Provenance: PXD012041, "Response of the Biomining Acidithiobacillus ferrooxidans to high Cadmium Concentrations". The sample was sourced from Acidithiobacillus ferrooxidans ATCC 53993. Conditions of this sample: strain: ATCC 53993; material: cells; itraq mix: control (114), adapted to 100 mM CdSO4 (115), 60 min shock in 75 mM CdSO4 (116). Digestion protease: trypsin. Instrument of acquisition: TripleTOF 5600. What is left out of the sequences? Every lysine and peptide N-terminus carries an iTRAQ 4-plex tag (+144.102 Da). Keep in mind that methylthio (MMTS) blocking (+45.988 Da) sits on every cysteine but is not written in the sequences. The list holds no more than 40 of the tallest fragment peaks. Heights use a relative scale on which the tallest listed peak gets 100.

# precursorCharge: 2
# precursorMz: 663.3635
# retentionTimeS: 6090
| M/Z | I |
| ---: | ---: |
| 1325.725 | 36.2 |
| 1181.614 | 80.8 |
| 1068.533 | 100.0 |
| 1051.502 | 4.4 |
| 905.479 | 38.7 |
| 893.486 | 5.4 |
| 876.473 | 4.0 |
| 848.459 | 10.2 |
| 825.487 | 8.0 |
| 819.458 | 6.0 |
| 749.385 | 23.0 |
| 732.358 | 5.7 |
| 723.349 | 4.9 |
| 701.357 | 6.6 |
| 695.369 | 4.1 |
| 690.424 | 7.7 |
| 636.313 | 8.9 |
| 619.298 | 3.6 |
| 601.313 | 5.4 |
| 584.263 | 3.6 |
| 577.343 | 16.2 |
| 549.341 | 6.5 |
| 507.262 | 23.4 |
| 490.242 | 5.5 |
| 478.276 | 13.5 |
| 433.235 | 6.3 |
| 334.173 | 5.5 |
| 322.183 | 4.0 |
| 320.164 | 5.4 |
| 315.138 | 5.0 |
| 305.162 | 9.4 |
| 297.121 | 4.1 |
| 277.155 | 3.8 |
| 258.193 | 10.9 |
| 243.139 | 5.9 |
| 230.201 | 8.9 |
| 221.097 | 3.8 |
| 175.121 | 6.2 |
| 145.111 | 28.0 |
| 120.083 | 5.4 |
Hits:
* IYGVLEGQFR (confident, 99%)
PTMs: only the fixed ones; Calculated mass: 1324.7261 Da; Mass error: -10.3 ppm; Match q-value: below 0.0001; Organism: Acidithiobacillus ferrooxidans; Measured neutral mass: 1324.712 Da; Residues the ladder does not order: none
Labelled peaks: y_1 (175.121) | y_2 (322.183) | y_4 (507.262) | y_5 (636.313) | y_6 (749.385) | y_7 (848.459) | y_8 (905.479) | y_9 (1068.533) | b_1 (258.193) | b_3 (478.276) | b_4 (577.343) | b_5 (690.424) | b_6 (819.458) | b_7 (876.473) | y_2-NH3 (305.162) | y_4-NH3 (490.242) | y_6-NH3 (732.358) | y_9-NH3 (1051.502) | a_1 (230.201) | prec (1325.725) | immonium F (120.083)